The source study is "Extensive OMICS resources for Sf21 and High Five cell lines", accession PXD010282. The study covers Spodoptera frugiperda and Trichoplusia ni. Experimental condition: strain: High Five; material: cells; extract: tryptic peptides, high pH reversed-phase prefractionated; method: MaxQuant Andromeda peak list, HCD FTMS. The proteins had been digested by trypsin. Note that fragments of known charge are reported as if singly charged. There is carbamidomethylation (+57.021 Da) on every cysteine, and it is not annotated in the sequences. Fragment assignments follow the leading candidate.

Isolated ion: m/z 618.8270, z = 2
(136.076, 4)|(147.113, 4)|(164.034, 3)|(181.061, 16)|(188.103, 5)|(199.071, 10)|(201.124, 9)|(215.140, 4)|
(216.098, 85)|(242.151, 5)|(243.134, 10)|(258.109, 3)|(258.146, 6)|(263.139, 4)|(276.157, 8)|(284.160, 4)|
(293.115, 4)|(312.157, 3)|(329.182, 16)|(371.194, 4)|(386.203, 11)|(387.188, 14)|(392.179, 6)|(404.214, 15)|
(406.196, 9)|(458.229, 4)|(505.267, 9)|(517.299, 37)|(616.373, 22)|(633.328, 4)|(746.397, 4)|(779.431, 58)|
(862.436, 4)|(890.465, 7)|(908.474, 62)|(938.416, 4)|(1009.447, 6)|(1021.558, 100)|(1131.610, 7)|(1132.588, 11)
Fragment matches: 147.113 y1+, 276.157 y2+, 404.214 y3+, 517.299 y4+, 616.373 y5+, 779.431 y6+, 908.474 y7+, 1021.558 y8+, 216.098 b2+, 329.182 b3+, 458.229 b4+, 258.146 y2-H2O+, 386.203 y3-H2O+, 387.188 y3-NH3+, 890.465 y7-H2O+, 1131.610 y9-H2O+, 1132.588 y9-NH3+, 199.071 b2-NH3+, 312.157 b3-NH3+, 188.103 a2+, 215.140 int. LE-CO, 242.151 int. QL, 243.134 int. LE, 258.109 int. QE, 263.139 int. YV, 293.115 int. EY, 371.194 int. QLE, 392.179 int. EYV, 406.196 int. LEY, 505.267 int. LEYV, 136.076 imm(Y)
Proposed peptide: SQLEYVLQEK - near certain, 99%
Chemical formula: C55H89N13O19; Monoisotopic mass: 1235.6398 Da; Mass error: -0.3 ppm; Explained intensity: 91%; Bond coverage: 8 of 9; Protein: GRIP and coiled-coil domain-containing protein 2-like isoform X1 (LOC113492738, A0A7E5VCZ7); Residues: 488-497; Order not shown by the fragments: S1-Q2